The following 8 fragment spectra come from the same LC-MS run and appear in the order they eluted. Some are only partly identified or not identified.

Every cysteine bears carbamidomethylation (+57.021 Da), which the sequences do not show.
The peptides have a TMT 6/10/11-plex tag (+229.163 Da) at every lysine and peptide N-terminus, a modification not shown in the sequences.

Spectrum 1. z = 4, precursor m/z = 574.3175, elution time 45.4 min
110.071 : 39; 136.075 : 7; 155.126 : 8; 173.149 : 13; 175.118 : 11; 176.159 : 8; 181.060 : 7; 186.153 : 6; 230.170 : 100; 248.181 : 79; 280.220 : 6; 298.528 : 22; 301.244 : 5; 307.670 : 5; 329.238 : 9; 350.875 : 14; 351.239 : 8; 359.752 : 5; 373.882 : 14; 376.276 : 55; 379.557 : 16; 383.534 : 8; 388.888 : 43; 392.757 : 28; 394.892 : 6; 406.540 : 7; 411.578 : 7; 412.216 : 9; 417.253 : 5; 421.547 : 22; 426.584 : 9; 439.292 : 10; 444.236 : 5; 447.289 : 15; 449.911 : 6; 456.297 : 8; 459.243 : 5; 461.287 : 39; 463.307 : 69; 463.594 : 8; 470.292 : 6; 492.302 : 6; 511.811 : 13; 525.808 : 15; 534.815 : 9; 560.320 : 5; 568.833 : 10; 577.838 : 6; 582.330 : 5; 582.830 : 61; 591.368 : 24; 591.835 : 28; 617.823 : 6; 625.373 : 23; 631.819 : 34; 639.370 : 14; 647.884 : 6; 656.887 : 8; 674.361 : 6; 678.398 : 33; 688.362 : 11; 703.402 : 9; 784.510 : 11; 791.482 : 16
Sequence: KNT(+79.97)HENIQLSQSK
P(correct): 99%
Chemical formula: C87[13C]12H168N24[15N]3O32P
Calculated monoisotopic mass: 2293.2400 Da
Species: Homo sapiens
Order not shown by the fragments: K1-N2, T3-E5
Matched peaks:
110.071 : 39 [imm. H]; 136.075 : 7 [?]; 155.126 : 8 [?]; 173.149 : 13 [?]; 175.118 : 11 [?]; 176.159 : 8 [?]; 181.060 : 7 [?]; 186.153 : 6 [?]; 230.170 : 100 [cleaved tag]; 248.181 : 79 [?]; 280.220 : 6 [?]; 298.528 : 22 [?]; 301.244 : 5 [?]; 307.670 : 5 [?]; 329.238 : 9 [?]; 350.875 : 14 [?]; 351.239 : 8 [b2^2]; 359.752 : 5 [?]; 373.882 : 14 [?]; 376.276 : 55 [y1]; 379.557 : 16 [?]; 383.534 : 8 [b5^3]; 388.888 : 43 [?]; 392.757 : 28 [b3-H3PO4^2]; 394.892 : 6 [?]; 406.540 : 7 [?]; 411.578 : 7 [?]; 412.216 : 9 [?]; 417.253 : 5 [?]; 421.547 : 22 [b6^3]; 426.584 : 9 [?]; 439.292 : 10 [?]; 444.236 : 5 [?]; 447.289 : 15 [?]; 449.911 : 6 [?]; 456.297 : 8 [?]; 459.243 : 5 [b7^3]; 461.287 : 39 [b4-H3PO4^2]; 463.307 : 69 [y2]; 463.594 : 8 [?]; 470.292 : 6 [?]; 492.302 : 6 [?]; 511.811 : 13 [?]; 525.808 : 15 [b5-H3PO4^2]; 534.815 : 9 [?]; 560.320 : 5 [?]; 568.833 : 10 [?]; 577.838 : 6 [?]; 582.330 : 5 [?]; 582.830 : 61 [b6-H3PO4^2]; 591.368 : 24 [y3]; 591.835 : 28 [?]; 617.823 : 6 [?]; 625.373 : 23 [?]; 631.819 : 34 [b6^2]; 639.370 : 14 [b7-H3PO4^2]; 647.884 : 6 [?]; 656.887 : 8 [?]; 674.361 : 6 [?]; 678.398 : 33 [y4]; 688.362 : 11 [b7^2]; 703.402 : 9 [b8-H3PO4^2]; 784.510 : 11 [b3-H3PO4]; 791.482 : 16 [y5]

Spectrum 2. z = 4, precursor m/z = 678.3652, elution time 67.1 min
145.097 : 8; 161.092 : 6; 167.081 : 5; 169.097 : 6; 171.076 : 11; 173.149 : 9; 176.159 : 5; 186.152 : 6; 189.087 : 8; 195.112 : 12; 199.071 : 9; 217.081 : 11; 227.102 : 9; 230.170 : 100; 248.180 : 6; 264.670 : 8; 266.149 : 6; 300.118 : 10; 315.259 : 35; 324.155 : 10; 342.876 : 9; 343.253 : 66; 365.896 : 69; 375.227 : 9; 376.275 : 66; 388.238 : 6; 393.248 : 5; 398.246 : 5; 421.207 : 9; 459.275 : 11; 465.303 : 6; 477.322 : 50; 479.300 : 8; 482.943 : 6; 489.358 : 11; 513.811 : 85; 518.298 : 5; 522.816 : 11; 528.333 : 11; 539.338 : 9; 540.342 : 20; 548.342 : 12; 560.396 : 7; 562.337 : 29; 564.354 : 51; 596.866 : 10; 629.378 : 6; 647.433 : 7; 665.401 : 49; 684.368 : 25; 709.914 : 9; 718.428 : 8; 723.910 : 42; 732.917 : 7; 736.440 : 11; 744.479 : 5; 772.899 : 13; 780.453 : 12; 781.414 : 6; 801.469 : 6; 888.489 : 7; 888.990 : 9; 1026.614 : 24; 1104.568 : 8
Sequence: IPCKS(+79.97)PPPELTDTATSTK
P(correct): 99%
Chemical formula: C107[13C]12H200N24[15N]3O39PS
Calculated monoisotopic mass: 2709.4269 Da
Species: Homo sapiens
Order not shown by the fragments: P2-K4, S5-E9, L10-T13
Matched peaks:
145.097 : 8 [?]; 161.092 : 6 [internal TS-CO]; 167.081 : 5 [?]; 169.097 : 6 [?]; 171.076 : 11 [internal TS-H2O]; 173.149 : 9 [?]; 176.159 : 5 [?]; 186.152 : 6 [?]; 189.087 : 8 [internal TS]; 195.112 : 12 [internal PP]; 199.071 : 9 [internal TD-H2O]; 217.081 : 11 [internal TD]; 227.102 : 9 [internal PE]; 230.170 : 100 [cleaved tag]; 248.180 : 6 [?]; 264.670 : 8 [?]; 266.149 : 6 [?]; 300.118 : 10 [?]; 315.259 : 35 [a1]; 324.155 : 10 [internal PPE]; 342.876 : 9 [?]; 343.253 : 66 [b1]; 365.896 : 69 [?]; 375.227 : 9 [?]; 376.275 : 66 [y1]; 388.238 : 6 [?]; 393.248 : 5 [?]; 398.246 : 5 [?]; 421.207 : 9 [internal PPPE]; 459.275 : 11 [?]; 465.303 : 6 [?]; 477.322 : 50 [y2]; 479.300 : 8 [b4^2]; 482.943 : 6 [?]; 489.358 : 11 [?]; 513.811 : 85 [b5-H3PO4^2]; 518.298 : 5 [internal CK]; 522.816 : 11 [?]; 528.333 : 11 [?]; 539.338 : 9 [?]; 540.342 : 20 [?]; 548.342 : 12 [?]; 560.396 : 7 [?]; 562.337 : 29 [b6-H3PO4^2]; 564.354 : 51 [y3]; 596.866 : 10 [?]; 629.378 : 6 [?]; 647.433 : 7 [?]; 665.401 : 49 [y4]; 684.368 : 25 [?]; 709.914 : 9 [?]; 718.428 : 8 [y5-H2O]; 723.910 : 42 [b9-H3PO4^2]; 732.917 : 7 [?]; 736.440 : 11 [y5]; 744.479 : 5 [?]; 772.899 : 13 [b9^2]; 780.453 : 12 [b10-H3PO4^2]; 781.414 : 6 [?]; 801.469 : 6 [?]; 888.489 : 7 [b12-H3PO4^2]; 888.990 : 9 [b12-H3PO4^2 13C]; 1026.614 : 24 [b5-H3PO4]; 1104.568 : 8 [?]

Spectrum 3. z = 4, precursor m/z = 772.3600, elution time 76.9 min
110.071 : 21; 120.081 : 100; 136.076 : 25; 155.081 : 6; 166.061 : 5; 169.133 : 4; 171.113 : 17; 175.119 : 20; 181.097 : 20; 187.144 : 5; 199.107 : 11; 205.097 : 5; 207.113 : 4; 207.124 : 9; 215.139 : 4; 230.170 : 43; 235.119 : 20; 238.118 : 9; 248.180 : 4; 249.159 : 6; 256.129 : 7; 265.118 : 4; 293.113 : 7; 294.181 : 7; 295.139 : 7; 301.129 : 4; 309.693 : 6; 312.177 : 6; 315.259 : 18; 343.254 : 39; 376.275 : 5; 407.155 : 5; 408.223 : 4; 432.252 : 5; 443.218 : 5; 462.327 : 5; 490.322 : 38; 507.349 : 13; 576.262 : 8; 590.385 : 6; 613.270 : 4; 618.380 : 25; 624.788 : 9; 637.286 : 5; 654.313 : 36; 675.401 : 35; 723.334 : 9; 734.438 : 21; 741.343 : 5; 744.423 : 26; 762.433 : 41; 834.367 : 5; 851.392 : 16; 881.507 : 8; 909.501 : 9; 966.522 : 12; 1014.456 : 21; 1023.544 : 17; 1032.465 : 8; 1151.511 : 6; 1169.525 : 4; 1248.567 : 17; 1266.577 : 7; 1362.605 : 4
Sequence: IFQGSFGGPTLYENPHYQS(+79.97)PNMHR
P(correct): 99%
Chemical formula: C133[13C]4H198N36[15N]O41PS
Calculated monoisotopic mass: 3085.4109 Da
Species: Homo sapiens
Order not shown by the fragments: P9-S19, P20-N21
Matched peaks:
110.071 : 21 [imm. H]; 120.081 : 100 [imm. F]; 136.076 : 25 [imm. Y]; 155.081 : 6 [internal GP]; 166.061 : 5 [?]; 169.133 : 4 [?]; 171.113 : 17 [internal PT-CO]; 175.119 : 20 [y1]; 181.097 : 20 [internal PT-H2O]; 187.144 : 5 [internal TL-CO]; 199.107 : 11 [internal PT]; 205.097 : 5 [internal FG]; 207.113 : 4 [?]; 207.124 : 9 [internal PH-CO]; 215.139 : 4 [internal TL]; 230.170 : 43 [cleaved tag]; 235.119 : 20 [internal PH]; 238.118 : 9 [internal GPT-H2O]; 248.180 : 4 [?]; 249.159 : 6 [?]; 256.129 : 7 [internal GPT]; 265.118 : 4 [internal YE-CO]; 293.113 : 7 [internal YE]; 294.181 : 7 [?]; 295.139 : 7 [?]; 301.129 : 4 [internal HY]; 309.693 : 6 [?]; 312.177 : 6 [y2]; 315.259 : 18 [a1]; 343.254 : 39 [b1]; 376.275 : 5 [?]; 407.155 : 5 [internal YEN]; 408.223 : 4 [?]; 432.252 : 5 [?]; 443.218 : 5 [y3]; 462.327 : 5 [a2]; 490.322 : 38 [b2]; 507.349 : 13 [?]; 576.262 : 8 [y9-H3PO4^2]; 590.385 : 6 [a3]; 613.270 : 4 [?]; 618.380 : 25 [b3]; 624.788 : 9 [y10-H3PO4^2]; 637.286 : 5 [y5-NH3]; 654.313 : 36 [y5]; 675.401 : 35 [b4]; 723.334 : 9 [y6-H3PO4]; 734.438 : 21 [a5]; 741.343 : 5 [?]; 744.423 : 26 [b5-H2O]; 762.433 : 41 [b5]; 834.367 : 5 [?]; 851.392 : 16 [y7-H3PO4]; 881.507 : 8 [a6]; 909.501 : 9 [b6]; 966.522 : 12 [b7]; 1014.456 : 21 [y8-H3PO4]; 1023.544 : 17 [b8]; 1032.465 : 8 [?]; 1151.511 : 6 [y9-H3PO4]; 1169.525 : 4 [?]; 1248.567 : 17 [y10-H3PO4]; 1266.577 : 7 [?]; 1362.605 : 4 [y11-H3PO4]

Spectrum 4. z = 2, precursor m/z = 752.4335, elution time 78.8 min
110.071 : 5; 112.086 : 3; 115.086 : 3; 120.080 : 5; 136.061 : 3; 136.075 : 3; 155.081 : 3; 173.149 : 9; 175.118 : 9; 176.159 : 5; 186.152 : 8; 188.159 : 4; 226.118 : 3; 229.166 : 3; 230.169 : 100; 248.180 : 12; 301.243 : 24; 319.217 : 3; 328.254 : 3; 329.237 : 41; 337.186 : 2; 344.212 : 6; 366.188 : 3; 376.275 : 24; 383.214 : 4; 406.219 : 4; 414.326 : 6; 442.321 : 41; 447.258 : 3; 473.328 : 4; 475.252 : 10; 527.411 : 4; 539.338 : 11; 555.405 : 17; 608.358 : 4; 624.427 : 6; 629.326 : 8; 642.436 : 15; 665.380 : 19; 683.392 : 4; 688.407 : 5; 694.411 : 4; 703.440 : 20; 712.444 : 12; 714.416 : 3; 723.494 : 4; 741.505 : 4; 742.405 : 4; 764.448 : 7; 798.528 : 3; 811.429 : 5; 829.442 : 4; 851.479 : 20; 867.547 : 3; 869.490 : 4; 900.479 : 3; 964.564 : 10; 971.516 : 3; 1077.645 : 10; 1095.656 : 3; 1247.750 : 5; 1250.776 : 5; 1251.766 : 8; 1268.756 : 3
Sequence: VLISVGS(+79.97)YK
P(correct): 99%
Chemical formula: C61[13C]8H117N12[15N]2O20P
Calculated monoisotopic mass: 1502.8515 Da
Species: Homo sapiens
Order not shown by the fragments: none
Matched peaks:
110.071 : 5 [?]; 112.086 : 3 [?]; 115.086 : 3 [?]; 120.080 : 5 [?]; 136.061 : 3 [?]; 136.075 : 3 [imm. Y]; 155.081 : 3 [?]; 173.149 : 9 [?]; 175.118 : 9 [?]; 176.159 : 5 [?]; 186.152 : 8 [?]; 188.159 : 4 [?]; 226.118 : 3 [?]; 229.166 : 3 [?]; 230.169 : 100 [cleaved tag]; 248.180 : 12 [?]; 301.243 : 24 [a1]; 319.217 : 3 [?]; 328.254 : 3 [?]; 329.237 : 41 [b1]; 337.186 : 2 [?]; 344.212 : 6 [?]; 366.188 : 3 [?]; 376.275 : 24 [y1]; 383.214 : 4 [?]; 406.219 : 4 [?]; 414.326 : 6 [a2]; 442.321 : 41 [b2]; 447.258 : 3 [?]; 473.328 : 4 [?]; 475.252 : 10 [?]; 527.411 : 4 [a3]; 539.338 : 11 [y2]; 555.405 : 17 [b3]; 608.358 : 4 [y3-H3PO4]; 624.427 : 6 [b4-H2O]; 629.326 : 8 [?]; 642.436 : 15 [b4]; 665.380 : 19 [y4-H3PO4]; 683.392 : 4 [?]; 688.407 : 5 [?]; 694.411 : 4 [?]; 703.440 : 20 [precursor-H3PO4^2]; 712.444 : 12 [?]; 714.416 : 3 [?]; 723.494 : 4 [b5-H2O]; 741.505 : 4 [b5]; 742.405 : 4 [?]; 764.448 : 7 [y5-H3PO4]; 798.528 : 3 [b6]; 811.429 : 5 [?]; 829.442 : 4 [?]; 851.479 : 20 [y6-H3PO4]; 867.547 : 3 [b7-H3PO4]; 869.490 : 4 [?]; 900.479 : 3 [?]; 964.564 : 10 [y7-H3PO4]; 971.516 : 3 [?]; 1077.645 : 10 [y8-H3PO4]; 1095.656 : 3 [?]; 1247.750 : 5 [?]; 1250.776 : 5 [?]; 1251.766 : 8 [?]; 1268.756 : 3 [?]

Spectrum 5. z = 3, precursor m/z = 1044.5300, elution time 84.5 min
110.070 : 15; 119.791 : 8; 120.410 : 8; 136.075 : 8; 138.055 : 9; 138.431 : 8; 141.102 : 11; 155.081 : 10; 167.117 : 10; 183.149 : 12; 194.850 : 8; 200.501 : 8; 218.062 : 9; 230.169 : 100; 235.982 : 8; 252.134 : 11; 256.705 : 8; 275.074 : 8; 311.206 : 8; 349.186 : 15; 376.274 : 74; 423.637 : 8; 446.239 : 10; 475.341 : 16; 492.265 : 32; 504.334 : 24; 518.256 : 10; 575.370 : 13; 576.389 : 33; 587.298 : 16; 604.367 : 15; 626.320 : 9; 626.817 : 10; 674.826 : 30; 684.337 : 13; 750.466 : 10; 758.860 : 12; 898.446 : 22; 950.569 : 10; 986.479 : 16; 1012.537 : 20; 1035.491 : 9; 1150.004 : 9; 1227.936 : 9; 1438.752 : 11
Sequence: FDGSENRPFS(+79.97)PSPLNNISSTVTVK
P(correct): 85%
Chemical formula: C129[13C]8H218N33[15N]2O46P
Calculated monoisotopic mass: 3130.5742 Da
Species: Homo sapiens
Order not shown by the fragments: F1-D2, G3-R7, P8-I17, S18-V21
Matched peaks:
110.070 : 15 [?]; 119.791 : 8 [?]; 120.410 : 8 [?]; 136.075 : 8 [?]; 138.055 : 9 [?]; 138.431 : 8 [?]; 141.102 : 11 [?]; 155.081 : 10 [?]; 167.117 : 10 [?]; 183.149 : 12 [?]; 194.850 : 8 [?]; 200.501 : 8 [?]; 218.062 : 9 [?]; 230.169 : 100 [cleaved tag]; 235.982 : 8 [?]; 252.134 : 11 [?]; 256.705 : 8 [?]; 275.074 : 8 [?]; 311.206 : 8 [?]; 349.186 : 15 [?]; 376.274 : 74 [y1]; 423.637 : 8 [?]; 446.239 : 10 [?]; 475.341 : 16 [y2]; 492.265 : 32 [b2]; 504.334 : 24 [?]; 518.256 : 10 [b7^2]; 575.370 : 13 [?]; 576.389 : 33 [y3]; 587.298 : 16 [?]; 604.367 : 15 [?]; 626.320 : 9 [?]; 626.817 : 10 [?]; 674.826 : 30 [b10-H3PO4^2]; 684.337 : 13 [?]; 750.466 : 10 [?]; 758.860 : 12 [?]; 898.446 : 22 [?]; 950.569 : 10 [y7]; 986.479 : 16 [?]; 1012.537 : 20 [?]; 1035.491 : 9 [b7]; 1150.004 : 9 [?]; 1227.936 : 9 [?]; 1438.752 : 11 [?]

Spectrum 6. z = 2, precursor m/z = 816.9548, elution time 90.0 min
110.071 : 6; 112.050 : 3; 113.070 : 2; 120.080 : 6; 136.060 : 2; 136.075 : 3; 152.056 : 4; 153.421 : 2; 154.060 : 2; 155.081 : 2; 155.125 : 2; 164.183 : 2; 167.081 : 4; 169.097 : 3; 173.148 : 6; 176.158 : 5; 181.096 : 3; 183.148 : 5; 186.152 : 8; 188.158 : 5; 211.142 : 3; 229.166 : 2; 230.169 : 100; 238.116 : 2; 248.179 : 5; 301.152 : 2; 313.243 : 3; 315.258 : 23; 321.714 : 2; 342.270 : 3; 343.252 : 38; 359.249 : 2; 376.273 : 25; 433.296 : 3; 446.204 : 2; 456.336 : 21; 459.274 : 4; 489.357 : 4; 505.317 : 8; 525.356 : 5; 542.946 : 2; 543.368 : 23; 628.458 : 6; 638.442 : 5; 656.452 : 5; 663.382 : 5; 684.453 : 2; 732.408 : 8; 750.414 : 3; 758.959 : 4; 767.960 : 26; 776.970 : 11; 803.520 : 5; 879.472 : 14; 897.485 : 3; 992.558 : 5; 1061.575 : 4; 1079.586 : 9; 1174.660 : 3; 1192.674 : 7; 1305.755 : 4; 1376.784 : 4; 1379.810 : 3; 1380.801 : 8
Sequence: IISIFS(+79.97)GTEK
P(correct): 98%
Chemical formula: C66[13C]8H124N13[15N]2O23P
Calculated monoisotopic mass: 1631.8941 Da
Species: Homo sapiens
Order not shown by the fragments: G7-T8
Matched peaks:
110.071 : 6 [?]; 112.050 : 3 [?]; 113.070 : 2 [?]; 120.080 : 6 [imm. F]; 136.060 : 2 [?]; 136.075 : 3 [?]; 152.056 : 4 [?]; 153.421 : 2 [?]; 154.060 : 2 [?]; 155.081 : 2 [?]; 155.125 : 2 [?]; 164.183 : 2 [?]; 167.081 : 4 [?]; 169.097 : 3 [?]; 173.148 : 6 [?]; 176.158 : 5 [?]; 181.096 : 3 [?]; 183.148 : 5 [?]; 186.152 : 8 [?]; 188.158 : 5 [?]; 211.142 : 3 [?]; 229.166 : 2 [?]; 230.169 : 100 [cleaved tag]; 238.116 : 2 [?]; 248.179 : 5 [?]; 301.152 : 2 [?]; 313.243 : 3 [?]; 315.258 : 23 [a1]; 321.714 : 2 [?]; 342.270 : 3 [?]; 343.252 : 38 [b1]; 359.249 : 2 [y1-NH3]; 376.273 : 25 [y1]; 433.296 : 3 [?]; 446.204 : 2 [?]; 456.336 : 21 [b2]; 459.274 : 4 [?]; 489.357 : 4 [?]; 505.317 : 8 [y2]; 525.356 : 5 [b3-H2O]; 542.946 : 2 [?]; 543.368 : 23 [b3]; 628.458 : 6 [a4]; 638.442 : 5 [b4-H2O]; 656.452 : 5 [b4]; 663.382 : 5 [y4]; 684.453 : 2 [?]; 732.408 : 8 [y5-H3PO4]; 750.414 : 3 [?]; 758.959 : 4 [?]; 767.960 : 26 [precursor-H3PO4^2]; 776.970 : 11 [?]; 803.520 : 5 [b5]; 879.472 : 14 [y6-H3PO4]; 897.485 : 3 [?]; 992.558 : 5 [y7-H3PO4]; 1061.575 : 4 [?]; 1079.586 : 9 [y8-H3PO4]; 1174.660 : 3 [?]; 1192.674 : 7 [y9-H3PO4]; 1305.755 : 4 [?]; 1376.784 : 4 [?]; 1379.810 : 3 [?]; 1380.801 : 8 [?]

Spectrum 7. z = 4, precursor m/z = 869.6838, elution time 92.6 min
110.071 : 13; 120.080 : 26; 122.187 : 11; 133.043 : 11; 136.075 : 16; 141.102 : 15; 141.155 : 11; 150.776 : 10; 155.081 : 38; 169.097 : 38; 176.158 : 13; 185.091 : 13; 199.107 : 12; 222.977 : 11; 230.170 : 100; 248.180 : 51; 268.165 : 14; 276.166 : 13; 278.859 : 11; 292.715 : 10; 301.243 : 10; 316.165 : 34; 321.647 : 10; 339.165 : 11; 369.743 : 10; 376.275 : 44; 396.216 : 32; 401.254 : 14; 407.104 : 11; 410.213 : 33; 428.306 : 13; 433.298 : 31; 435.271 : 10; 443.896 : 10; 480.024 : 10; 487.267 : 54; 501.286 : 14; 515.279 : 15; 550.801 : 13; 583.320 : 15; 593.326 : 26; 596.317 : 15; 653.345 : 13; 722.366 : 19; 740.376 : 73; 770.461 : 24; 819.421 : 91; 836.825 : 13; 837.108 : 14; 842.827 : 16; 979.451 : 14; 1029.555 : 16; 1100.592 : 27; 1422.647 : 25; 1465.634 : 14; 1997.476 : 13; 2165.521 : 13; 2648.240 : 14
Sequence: QEPSS(+79.97)PPLAPGLPAFLAAPGTTSCPECGK
P(correct): 55%
Runners-up: QEPS(+79.97)SPPLAPGLPAFLAAPGTTSCPECGK (35%)
Species: Homo sapiens
Matched peaks for the first candidate:
110.071 : 13 [?]; 120.080 : 26 [imm. F]; 122.187 : 11 [?]; 133.043 : 11 [imm. C(cam)]; 136.075 : 16 [?]; 141.102 : 15 [?]; 141.155 : 11 [?]; 150.776 : 10 [?]; 155.081 : 38 [?]; 169.097 : 38 [?]; 176.158 : 13 [?]; 185.091 : 13 [?]; 199.107 : 12 [?]; 222.977 : 11 [?]; 230.170 : 100 [cleaved tag]; 248.180 : 51 [?]; 268.165 : 14 [internal PGL]; 276.166 : 13 [?]; 278.859 : 11 [?]; 292.715 : 10 [?]; 301.243 : 10 [?]; 316.165 : 34 [internal PAF]; 321.647 : 10 [?]; 339.165 : 11 [?]; 369.743 : 10 [?]; 376.275 : 44 [y1]; 396.216 : 32 [?]; 401.254 : 14 [?]; 407.104 : 11 [?]; 410.213 : 33 [y5^2]; 428.306 : 13 [?]; 433.298 : 31 [y2]; 435.271 : 10 [?]; 443.896 : 10 [?]; 480.024 : 10 [?]; 487.267 : 54 [b2]; 501.286 : 14 [?]; 515.279 : 15 [?]; 550.801 : 13 [?]; 583.320 : 15 [internal PGLPAF]; 593.326 : 26 [y3]; 596.317 : 15 [?]; 653.345 : 13 [b4-H2O]; 722.366 : 19 [y4]; 740.376 : 73 [b5-H3PO4]; 770.461 : 24 [?]; 819.421 : 91 [y5]; 836.825 : 13 [?]; 837.108 : 14 [?]; 842.827 : 16 [?]; 979.451 : 14 [y6]; 1029.555 : 16 [?]; 1100.592 : 27 [?]; 1422.647 : 25 [y11]; 1465.634 : 14 [?]; 1997.476 : 13 [?]; 2165.521 : 13 [?]; 2648.240 : 14 [?]

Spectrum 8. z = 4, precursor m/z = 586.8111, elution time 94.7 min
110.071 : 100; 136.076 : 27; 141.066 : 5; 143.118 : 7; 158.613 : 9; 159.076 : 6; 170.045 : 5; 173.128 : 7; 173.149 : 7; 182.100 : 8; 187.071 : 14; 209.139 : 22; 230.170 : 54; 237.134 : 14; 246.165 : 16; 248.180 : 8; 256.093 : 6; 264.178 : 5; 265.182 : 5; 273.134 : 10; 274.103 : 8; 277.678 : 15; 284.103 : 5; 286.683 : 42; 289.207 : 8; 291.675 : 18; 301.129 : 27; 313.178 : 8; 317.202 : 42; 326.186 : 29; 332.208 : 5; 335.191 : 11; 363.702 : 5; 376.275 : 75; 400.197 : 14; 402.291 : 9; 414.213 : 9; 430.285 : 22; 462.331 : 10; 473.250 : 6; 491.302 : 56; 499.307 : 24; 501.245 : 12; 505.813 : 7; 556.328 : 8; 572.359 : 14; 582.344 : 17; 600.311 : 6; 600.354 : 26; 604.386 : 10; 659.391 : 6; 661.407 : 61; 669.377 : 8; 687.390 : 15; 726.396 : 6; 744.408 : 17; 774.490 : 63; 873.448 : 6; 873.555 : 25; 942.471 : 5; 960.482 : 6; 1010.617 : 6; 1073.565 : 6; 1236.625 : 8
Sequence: SLS(+79.97)TSGESLYHVLGLDK
P(correct): 65%
Runners-up: SLSTS(+79.97)GESLYHVLGLDK (10%); SLST(+79.97)SGESLYHVLGLDK (10%); SLSTSGES(+79.97)LYHVLGLDK (10%)
Species: Homo sapiens
Matched peaks for the first candidate:
110.071 : 100 [imm. H]; 136.076 : 27 [imm. Y]; 141.066 : 5 [?]; 143.118 : 7 [?]; 158.613 : 9 [?]; 159.076 : 6 [internal GE-CO]; 170.045 : 5 [?]; 173.128 : 7 [?]; 173.149 : 7 [?]; 182.100 : 8 [?]; 187.071 : 14 [internal GE]; 209.139 : 22 [internal HV-CO]; 230.170 : 54 [cleaved tag]; 237.134 : 14 [internal HV]; 246.165 : 16 [?]; 248.180 : 8 [?]; 256.093 : 6 [internal SGE-H2O]; 264.178 : 5 [?]; 265.182 : 5 [?]; 273.134 : 10 [internal YH-CO]; 274.103 : 8 [internal SGE]; 277.678 : 15 [?]; 284.103 : 5 [?]; 286.683 : 42 [?]; 289.207 : 8 [a1]; 291.675 : 18 [?]; 301.129 : 27 [internal YH]; 313.178 : 8 [?]; 317.202 : 42 [b1]; 326.186 : 29 [?]; 332.208 : 5 [?]; 335.191 : 11 [?]; 363.702 : 5 [?]; 376.275 : 75 [y1]; 400.197 : 14 [internal YHV]; 402.291 : 9 [a2]; 414.213 : 9 [internal LYH]; 430.285 : 22 [b2]; 462.331 : 10 [?]; 473.250 : 6 [?]; 491.302 : 56 [y2]; 499.307 : 24 [b3-H3PO4]; 501.245 : 12 [internal SLYH]; 505.813 : 7 [y7^2]; 556.328 : 8 [?]; 572.359 : 14 [?]; 582.344 : 17 [?]; 600.311 : 6 [?]; 600.354 : 26 [b4-H3PO4]; 604.386 : 10 [y3]; 659.391 : 6 [?]; 661.407 : 61 [y4]; 669.377 : 8 [?]; 687.390 : 15 [?]; 726.396 : 6 [?]; 744.408 : 17 [b6-H3PO4]; 774.490 : 63 [y5]; 873.448 : 6 [b7-H3PO4]; 873.555 : 25 [y6]; 942.471 : 5 [?]; 960.482 : 6 [b8-H3PO4]; 1010.617 : 6 [y7]; 1073.565 : 6 [b9-H3PO4]; 1236.625 : 8 [b10-H3PO4]

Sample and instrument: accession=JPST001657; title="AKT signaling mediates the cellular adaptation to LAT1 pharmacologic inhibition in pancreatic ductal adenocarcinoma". Organism of origin: Homo sapiens. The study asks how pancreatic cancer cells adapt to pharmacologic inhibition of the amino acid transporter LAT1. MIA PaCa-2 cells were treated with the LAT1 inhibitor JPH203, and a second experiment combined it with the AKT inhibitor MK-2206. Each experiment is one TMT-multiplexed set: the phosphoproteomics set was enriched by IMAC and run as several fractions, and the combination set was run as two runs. Proteins were subjected to digestion with trypsin. Recorded on Q Exactive.